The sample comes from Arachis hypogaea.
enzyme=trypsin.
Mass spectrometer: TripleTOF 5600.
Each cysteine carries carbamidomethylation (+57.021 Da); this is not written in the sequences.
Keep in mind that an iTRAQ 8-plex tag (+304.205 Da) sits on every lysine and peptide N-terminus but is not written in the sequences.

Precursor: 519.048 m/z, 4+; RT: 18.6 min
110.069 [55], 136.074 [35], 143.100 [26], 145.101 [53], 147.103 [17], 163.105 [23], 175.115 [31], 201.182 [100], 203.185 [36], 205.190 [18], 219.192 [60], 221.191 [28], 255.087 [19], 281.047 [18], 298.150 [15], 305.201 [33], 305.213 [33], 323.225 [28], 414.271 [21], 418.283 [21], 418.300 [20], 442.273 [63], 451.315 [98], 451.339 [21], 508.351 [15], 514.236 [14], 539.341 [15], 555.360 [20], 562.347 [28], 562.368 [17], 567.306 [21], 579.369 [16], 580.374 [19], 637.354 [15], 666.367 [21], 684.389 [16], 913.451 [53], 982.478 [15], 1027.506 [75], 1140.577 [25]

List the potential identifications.
HIENDNLQLLQK, probability 0.99

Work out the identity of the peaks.
imm H 110.069, a1 414.271, b1 442.273, y1 451.315, b2 555.360, y2-NH3 562.347, y2 579.369, b3 684.389, b5 913.451, b6 1027.506, b7 1140.577

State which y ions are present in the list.
y1 and y2.

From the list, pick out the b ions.
b1, b2, b3, b5, b6 and b7.

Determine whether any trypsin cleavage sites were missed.
No, none.